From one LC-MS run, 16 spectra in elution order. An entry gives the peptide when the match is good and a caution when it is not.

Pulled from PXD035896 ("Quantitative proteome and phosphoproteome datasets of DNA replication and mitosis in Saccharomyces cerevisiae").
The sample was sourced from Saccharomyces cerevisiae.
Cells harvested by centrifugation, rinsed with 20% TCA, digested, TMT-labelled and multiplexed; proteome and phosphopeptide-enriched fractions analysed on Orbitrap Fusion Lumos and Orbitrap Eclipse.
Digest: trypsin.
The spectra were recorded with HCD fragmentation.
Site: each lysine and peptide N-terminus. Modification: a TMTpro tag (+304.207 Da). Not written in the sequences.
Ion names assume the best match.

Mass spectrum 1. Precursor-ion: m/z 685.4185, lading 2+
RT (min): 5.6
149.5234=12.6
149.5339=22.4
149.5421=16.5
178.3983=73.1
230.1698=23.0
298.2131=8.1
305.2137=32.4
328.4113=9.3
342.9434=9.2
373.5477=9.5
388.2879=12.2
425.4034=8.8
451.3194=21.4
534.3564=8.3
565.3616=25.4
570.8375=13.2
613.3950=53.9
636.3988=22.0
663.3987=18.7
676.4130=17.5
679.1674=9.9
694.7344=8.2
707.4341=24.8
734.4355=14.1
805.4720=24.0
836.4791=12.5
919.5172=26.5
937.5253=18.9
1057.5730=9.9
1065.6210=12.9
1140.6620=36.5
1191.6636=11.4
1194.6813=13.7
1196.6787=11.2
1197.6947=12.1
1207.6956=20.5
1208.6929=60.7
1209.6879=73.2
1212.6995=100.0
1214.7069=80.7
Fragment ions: y1 = 451.3194 | y2 = 565.3616 | y3 = 636.3988 | y4 = 707.4341 | b4 = 663.3987 | b5 = 734.4355 | b6 = 805.4720 | b7 = 919.5172 | precursor-H2O++ = 676.4130 | cleaved tag = 305.2137
Peptide: SLSAAANK [0.65]
Neutral mass: 1368.822 Da

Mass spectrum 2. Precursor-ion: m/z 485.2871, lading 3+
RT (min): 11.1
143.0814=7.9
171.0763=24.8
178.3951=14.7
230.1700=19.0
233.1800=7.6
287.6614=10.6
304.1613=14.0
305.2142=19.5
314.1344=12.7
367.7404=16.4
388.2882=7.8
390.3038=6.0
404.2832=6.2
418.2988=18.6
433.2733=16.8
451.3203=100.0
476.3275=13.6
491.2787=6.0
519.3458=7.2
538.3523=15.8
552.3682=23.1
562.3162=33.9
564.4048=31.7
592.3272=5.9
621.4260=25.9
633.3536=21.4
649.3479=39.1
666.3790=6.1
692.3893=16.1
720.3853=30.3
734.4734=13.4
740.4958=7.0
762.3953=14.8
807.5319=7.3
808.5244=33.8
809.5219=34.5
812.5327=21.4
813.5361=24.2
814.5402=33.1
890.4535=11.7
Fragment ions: no assignments
Peptide: none found
Neutral mass: 1452.839 Da

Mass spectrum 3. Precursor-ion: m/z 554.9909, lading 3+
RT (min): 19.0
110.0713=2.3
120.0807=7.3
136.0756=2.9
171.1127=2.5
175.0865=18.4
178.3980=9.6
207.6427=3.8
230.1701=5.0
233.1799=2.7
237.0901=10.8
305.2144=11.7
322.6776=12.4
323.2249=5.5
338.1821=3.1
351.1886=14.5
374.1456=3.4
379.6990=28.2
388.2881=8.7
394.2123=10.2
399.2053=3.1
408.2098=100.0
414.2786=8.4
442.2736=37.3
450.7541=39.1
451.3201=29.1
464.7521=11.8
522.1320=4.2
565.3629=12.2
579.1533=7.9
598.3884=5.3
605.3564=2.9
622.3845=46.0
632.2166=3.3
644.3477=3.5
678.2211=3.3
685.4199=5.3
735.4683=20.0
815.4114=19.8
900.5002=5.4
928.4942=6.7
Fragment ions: no assignments
Peptide: unassigned
Neutral mass: 1661.951 Da

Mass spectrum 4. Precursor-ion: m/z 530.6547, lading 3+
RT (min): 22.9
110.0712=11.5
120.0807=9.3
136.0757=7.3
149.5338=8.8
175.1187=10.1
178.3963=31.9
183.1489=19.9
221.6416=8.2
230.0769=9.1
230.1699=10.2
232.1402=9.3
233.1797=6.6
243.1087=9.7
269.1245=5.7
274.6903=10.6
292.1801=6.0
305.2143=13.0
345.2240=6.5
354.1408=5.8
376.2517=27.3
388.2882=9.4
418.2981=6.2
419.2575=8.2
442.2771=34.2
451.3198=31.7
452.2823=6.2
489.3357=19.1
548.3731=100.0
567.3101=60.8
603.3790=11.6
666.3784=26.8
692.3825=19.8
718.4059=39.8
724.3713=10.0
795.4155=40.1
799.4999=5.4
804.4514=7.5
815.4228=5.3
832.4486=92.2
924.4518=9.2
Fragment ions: y1 = 451.3198 | y2 = 548.3731 | y2++ = 274.6903 | b1 = 376.2517 | b2 = 489.3357 | b3 = 603.3790 | b4 = 718.4059 | b5 = 832.4486 | b5-NH3 = 815.4228 | a5 = 804.4514 | int. ND = 230.0769 | cleaved tag = 305.2143
Peptide: ALNDNPIPK [0.95]
Matched intensity: 48%; Backbone bonds with an ion: 7 of 8; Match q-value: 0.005; From protein: E3 SUMO-protein ligase MMS21 (MMS21, P38632); Neutral mass: 1588.942 Da

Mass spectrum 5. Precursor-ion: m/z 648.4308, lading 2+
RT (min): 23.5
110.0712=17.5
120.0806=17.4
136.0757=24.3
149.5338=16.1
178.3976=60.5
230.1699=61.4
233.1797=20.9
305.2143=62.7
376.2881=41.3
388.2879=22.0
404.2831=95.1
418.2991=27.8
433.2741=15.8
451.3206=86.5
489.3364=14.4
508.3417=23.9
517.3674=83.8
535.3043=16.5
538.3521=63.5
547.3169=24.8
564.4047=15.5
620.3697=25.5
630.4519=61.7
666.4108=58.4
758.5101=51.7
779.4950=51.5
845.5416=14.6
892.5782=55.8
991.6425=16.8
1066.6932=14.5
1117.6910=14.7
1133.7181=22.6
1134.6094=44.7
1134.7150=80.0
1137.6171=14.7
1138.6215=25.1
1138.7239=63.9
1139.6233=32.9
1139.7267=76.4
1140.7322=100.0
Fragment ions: y1 = 451.3206 | y2 = 508.3417 | y4 = 666.4108 | y5 = 779.4950 | y6 = 892.5782 | b1 = 404.2831 | b2 = 517.3674 | b3 = 630.4519 | b6 = 845.5416 | a1 = 376.2881 | cleaved tag = 305.2143
Peptide: VLIASGK [0.70]
Neutral mass: 1294.847 Da

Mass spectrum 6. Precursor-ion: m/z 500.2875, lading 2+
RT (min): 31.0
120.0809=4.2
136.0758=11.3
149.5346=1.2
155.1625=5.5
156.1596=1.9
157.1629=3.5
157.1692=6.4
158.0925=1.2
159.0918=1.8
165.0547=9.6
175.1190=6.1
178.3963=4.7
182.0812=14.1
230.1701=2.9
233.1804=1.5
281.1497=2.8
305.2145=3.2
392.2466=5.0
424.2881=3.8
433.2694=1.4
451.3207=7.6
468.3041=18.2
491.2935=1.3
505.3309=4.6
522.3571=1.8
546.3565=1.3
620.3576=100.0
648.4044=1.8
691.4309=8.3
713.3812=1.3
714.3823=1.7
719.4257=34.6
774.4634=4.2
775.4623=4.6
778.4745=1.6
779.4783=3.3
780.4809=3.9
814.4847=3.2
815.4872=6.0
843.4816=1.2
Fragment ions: no assignments
Peptide: no reliable match
Neutral mass: 998.560 Da

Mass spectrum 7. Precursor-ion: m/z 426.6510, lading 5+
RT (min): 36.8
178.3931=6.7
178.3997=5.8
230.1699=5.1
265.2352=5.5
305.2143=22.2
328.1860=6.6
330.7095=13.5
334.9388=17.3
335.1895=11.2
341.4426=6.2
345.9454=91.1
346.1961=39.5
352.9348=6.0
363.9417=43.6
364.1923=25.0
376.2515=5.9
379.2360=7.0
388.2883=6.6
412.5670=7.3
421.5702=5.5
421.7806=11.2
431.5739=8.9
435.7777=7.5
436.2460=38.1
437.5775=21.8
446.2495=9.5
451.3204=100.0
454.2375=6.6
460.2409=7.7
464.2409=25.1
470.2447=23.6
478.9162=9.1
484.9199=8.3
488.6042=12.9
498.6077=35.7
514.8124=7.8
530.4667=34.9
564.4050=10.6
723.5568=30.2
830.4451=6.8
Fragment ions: no assignments
Peptide: unknown
Neutral mass: 2128.219 Da

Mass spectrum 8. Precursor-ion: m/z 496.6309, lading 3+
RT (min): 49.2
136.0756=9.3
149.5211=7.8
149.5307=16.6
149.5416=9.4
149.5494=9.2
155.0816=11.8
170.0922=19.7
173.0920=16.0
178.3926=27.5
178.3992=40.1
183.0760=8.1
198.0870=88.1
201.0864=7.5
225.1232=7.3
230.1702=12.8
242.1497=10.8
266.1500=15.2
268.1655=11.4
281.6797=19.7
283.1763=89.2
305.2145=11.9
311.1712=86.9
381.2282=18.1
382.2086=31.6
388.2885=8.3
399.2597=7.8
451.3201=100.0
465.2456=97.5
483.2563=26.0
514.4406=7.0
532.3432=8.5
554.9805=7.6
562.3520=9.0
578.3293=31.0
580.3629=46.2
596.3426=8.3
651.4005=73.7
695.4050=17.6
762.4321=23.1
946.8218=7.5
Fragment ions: no assignments
Peptide: no confident match
Neutral mass: 1486.871 Da

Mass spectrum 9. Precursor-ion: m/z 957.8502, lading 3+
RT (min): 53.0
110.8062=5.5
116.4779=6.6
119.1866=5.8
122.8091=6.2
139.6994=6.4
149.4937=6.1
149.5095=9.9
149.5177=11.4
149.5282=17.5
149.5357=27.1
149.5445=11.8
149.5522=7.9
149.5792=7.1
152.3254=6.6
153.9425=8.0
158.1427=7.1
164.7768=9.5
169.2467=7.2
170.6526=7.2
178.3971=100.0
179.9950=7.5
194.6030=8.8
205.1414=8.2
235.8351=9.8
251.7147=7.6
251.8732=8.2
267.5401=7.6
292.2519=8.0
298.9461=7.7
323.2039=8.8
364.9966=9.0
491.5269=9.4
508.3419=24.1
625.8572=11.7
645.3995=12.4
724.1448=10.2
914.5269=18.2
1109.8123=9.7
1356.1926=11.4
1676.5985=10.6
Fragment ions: no assignments
Peptide: unknown
Neutral mass: 2870.529 Da

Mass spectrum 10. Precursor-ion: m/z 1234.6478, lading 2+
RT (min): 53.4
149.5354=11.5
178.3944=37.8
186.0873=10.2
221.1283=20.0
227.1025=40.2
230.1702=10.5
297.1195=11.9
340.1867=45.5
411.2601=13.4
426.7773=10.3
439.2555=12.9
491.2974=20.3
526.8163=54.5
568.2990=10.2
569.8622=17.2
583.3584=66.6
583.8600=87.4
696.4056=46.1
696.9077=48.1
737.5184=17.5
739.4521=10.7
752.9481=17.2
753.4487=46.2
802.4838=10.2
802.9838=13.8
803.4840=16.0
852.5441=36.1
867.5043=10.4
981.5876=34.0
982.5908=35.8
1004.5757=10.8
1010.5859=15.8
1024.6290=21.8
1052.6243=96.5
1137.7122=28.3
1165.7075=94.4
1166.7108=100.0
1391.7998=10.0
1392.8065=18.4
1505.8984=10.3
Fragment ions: no assignments
Peptide: not identified
Neutral mass: 2467.281 Da

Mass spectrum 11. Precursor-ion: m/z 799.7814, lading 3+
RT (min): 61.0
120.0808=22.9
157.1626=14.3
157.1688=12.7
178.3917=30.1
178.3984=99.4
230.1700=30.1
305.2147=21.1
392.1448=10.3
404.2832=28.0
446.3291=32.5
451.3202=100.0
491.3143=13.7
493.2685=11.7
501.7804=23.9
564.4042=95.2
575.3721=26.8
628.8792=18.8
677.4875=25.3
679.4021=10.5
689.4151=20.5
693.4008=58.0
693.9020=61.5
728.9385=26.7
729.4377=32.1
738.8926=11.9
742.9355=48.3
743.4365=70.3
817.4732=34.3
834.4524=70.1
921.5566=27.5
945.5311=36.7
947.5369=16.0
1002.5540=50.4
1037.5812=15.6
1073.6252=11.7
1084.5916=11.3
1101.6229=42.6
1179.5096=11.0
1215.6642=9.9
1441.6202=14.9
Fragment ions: no assignments
Peptide: no peptide assigned
Neutral mass: 2396.322 Da

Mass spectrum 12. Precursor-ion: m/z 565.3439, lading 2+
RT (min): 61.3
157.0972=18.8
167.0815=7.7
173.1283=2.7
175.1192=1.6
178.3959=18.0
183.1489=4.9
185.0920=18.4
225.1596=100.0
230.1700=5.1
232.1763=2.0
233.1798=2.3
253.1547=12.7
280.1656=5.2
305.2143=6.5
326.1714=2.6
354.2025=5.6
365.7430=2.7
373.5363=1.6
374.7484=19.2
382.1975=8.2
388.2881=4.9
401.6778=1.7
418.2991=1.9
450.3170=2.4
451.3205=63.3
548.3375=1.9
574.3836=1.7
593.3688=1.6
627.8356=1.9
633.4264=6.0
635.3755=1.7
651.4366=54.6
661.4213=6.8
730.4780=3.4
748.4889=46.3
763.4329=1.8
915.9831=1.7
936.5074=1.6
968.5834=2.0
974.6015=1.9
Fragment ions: no assignments
Peptide: no reliable match
Neutral mass: 1128.673 Da

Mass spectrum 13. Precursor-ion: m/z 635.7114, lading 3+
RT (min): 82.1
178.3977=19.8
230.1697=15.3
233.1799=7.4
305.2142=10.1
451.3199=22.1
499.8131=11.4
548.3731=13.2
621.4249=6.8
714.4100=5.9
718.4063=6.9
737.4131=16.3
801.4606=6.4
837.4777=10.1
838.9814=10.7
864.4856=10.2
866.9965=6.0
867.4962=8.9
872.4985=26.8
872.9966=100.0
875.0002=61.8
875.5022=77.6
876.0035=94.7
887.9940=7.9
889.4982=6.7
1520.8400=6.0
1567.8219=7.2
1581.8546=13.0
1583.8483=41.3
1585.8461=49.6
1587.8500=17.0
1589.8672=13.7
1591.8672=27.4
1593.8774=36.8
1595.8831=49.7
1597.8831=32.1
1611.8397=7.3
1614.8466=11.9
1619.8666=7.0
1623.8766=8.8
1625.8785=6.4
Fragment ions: no assignments
Peptide: not identified
Neutral mass: 1904.112 Da

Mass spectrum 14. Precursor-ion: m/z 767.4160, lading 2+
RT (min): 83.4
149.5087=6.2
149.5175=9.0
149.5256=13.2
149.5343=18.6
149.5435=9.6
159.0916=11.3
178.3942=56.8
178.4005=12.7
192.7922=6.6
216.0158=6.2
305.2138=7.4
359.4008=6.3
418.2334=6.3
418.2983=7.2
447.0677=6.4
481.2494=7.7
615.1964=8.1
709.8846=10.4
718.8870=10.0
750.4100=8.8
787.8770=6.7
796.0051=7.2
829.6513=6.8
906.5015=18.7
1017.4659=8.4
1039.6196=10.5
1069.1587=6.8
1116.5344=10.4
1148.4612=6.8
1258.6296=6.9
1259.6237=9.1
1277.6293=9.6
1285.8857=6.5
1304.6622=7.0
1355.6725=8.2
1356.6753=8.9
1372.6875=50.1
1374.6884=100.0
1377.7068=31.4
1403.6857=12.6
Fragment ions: no assignments
Peptide: none found
Neutral mass: 1532.817 Da

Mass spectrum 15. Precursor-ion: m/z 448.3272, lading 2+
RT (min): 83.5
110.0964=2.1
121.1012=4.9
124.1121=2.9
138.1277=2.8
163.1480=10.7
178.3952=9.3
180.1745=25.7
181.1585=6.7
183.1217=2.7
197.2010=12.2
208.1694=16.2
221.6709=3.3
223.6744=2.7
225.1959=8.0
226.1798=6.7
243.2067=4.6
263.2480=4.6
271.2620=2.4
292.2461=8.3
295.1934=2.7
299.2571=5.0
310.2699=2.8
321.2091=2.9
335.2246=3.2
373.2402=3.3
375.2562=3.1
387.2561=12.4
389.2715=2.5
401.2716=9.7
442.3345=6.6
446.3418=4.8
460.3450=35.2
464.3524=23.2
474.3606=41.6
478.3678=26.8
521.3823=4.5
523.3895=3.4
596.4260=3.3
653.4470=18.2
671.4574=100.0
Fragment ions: no assignments
Peptide: unknown
Neutral mass: 894.640 Da

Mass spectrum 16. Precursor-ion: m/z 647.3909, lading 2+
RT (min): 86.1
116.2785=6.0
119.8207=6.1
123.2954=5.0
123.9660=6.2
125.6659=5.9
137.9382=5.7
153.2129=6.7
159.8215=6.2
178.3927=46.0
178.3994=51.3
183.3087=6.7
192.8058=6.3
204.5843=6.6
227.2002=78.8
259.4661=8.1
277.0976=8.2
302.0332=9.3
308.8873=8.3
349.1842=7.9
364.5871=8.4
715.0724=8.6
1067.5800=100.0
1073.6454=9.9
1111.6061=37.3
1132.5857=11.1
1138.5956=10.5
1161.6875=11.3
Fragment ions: no assignments
Peptide: unknown
Neutral mass: 1292.767 Da